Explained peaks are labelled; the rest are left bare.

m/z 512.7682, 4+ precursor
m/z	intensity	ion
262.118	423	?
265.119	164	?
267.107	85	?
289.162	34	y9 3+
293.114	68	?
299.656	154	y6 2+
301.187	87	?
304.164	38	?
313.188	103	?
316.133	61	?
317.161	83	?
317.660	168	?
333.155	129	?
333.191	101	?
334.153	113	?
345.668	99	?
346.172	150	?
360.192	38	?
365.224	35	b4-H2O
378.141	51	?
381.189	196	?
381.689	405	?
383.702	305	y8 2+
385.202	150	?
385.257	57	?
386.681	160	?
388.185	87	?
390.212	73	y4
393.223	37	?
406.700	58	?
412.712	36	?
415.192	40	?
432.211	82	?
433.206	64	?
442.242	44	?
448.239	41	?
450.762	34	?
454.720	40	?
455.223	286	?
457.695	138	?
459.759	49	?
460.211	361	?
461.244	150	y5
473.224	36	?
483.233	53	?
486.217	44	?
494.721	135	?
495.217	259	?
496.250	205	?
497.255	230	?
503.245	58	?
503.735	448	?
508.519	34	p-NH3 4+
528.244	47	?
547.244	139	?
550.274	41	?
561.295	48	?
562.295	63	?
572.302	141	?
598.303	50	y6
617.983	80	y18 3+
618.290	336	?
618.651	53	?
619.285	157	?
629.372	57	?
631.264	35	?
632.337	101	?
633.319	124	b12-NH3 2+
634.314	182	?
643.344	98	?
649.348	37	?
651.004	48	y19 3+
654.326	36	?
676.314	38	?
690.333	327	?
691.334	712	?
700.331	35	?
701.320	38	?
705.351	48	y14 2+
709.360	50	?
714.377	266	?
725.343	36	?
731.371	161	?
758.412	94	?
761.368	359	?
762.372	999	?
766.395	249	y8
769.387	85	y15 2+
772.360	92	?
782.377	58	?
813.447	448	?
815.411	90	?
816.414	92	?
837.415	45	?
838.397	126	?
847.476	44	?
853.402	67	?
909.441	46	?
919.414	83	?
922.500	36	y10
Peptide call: PVSVQKQEETGVPAHASAGR
Confidence in the match: very likely, 90%
Next best: none close
Molecular formula: C86H142N28O30 | Monoisotopic mass: 2047.0447 Da | Precursor mass error: -0.5 ppm | Residues the ladder does not order: S3-Q5, Q7-T10, P13-A14, S17-R20
Probably mixed in: NFAGHYSAR [z=2] - b2 = 262.118, b3 = 333.155, y4 = 496.250, y6 = 690.333, y7 = 761.368

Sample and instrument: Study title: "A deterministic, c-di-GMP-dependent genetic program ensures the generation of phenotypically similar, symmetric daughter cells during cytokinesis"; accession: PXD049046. Taxon: Myxococcus xanthus. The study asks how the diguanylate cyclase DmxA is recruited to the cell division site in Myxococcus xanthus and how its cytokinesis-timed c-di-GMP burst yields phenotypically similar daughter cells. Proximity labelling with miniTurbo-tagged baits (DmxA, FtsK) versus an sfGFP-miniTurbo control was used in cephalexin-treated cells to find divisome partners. Experimental condition: material: cells; treatment: biotin 100 µM and cephalexin 35 µg/ml; time: 4 h; medium: 1% CTT liquid medium; extract: streptavidin enrichment of biotinylated proteins, on-bead tryptic digest. Proteins were proteolysed with trypsin. Note that the data were acquired on Orbitrap Exploris 480 with HCD fragmentation.